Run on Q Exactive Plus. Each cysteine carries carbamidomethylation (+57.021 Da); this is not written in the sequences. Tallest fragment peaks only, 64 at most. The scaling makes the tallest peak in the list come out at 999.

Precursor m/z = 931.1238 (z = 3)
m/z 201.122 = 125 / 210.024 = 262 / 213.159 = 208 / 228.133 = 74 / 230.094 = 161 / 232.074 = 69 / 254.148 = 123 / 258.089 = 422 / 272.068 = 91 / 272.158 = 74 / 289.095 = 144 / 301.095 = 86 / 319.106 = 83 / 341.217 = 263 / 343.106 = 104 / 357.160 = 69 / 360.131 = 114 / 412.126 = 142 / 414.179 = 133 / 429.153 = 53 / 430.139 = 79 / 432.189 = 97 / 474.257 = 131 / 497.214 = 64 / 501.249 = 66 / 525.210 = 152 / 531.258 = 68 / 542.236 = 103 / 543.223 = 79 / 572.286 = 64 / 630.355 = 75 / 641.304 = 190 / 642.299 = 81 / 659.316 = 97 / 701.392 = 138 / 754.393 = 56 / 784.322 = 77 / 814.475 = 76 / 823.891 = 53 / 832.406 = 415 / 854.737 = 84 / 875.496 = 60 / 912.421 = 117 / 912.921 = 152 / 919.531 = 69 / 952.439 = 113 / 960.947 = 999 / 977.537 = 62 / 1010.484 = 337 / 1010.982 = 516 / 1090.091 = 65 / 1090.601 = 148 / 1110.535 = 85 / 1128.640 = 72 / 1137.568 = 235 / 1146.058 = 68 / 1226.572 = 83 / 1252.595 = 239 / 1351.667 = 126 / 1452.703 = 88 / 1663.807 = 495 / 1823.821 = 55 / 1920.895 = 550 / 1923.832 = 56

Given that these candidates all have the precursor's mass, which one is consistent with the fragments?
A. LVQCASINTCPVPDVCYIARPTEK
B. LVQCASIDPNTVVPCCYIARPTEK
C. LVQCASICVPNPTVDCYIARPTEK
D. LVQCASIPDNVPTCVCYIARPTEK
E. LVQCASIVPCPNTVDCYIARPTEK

(E)
Matched fragment ions of the b and y series: 15 for A, 14 for B, 19 for C, 14 for D and 23 for E.

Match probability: 99%
Marked peaks: int SI = 201.122, b2 = 213.159, int VQ = 228.133, int PC-CO = 230.094, int CA = 232.074, int ASI-H2O = 254.148, int PC = 258.089, int ASI = 272.158, int QC = 289.095, int CAS-H2O = 301.095, int CAS = 319.106, b3 = 341.217, int VPC = 357.160, int QCA = 360.131, int CASI = 432.189, y4 = 474.257, b4 = 501.249, b5 = 572.286, y5 = 630.355, b6-H2O = 641.304, b6-H2O M+1 = 642.299, b6 = 659.316, y6 = 701.392, b7-H2O = 754.393, y7 = 814.475, y14-NH3^2 = 823.891, y14^2 = 832.406, y15^2 = 912.421, y15^2 M+1 = 912.921, y16-NH3^2 = 952.439, y16^2 = 960.947, y8 = 977.537, y17^2 = 1010.484, y17^2 M+1 = 1010.982, y19^2 = 1110.535, y9 = 1137.568, y20^2 = 1146.058, y10 = 1252.595, y11 = 1351.667, y12 = 1452.703, y14 = 1663.807, y15 = 1823.821, y16 = 1920.895